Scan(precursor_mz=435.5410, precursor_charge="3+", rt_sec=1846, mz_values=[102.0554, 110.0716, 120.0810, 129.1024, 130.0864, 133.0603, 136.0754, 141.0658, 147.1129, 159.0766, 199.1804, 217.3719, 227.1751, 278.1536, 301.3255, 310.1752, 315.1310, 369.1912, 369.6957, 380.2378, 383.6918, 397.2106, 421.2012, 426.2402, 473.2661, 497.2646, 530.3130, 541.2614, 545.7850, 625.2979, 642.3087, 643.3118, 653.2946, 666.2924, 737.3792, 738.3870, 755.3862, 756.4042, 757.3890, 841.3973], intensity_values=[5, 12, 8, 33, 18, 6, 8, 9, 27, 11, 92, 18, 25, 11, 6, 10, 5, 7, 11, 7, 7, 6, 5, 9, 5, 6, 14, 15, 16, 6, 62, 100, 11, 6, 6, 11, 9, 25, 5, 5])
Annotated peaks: 147.1129 -> y1, 278.1536 -> y2, 666.2924 -> b6, 129.1024 -> y1-H2O, 130.0864 -> y1-NH3, 159.0766 -> a2, 102.0554 -> imm(E), 110.0716 -> imm(H), 120.0810 -> imm(F)
Call: GEADRHVFDMK
Confidence: 70%

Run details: The sample was prepared from Mus musculus. Sample conditions: strain: C57BL/10J; extract: SDS lysate, MED FASP LysC and trypsin digest. Protease: trypsin. Instrument: Q Exactive HF; fragmentation: HCD.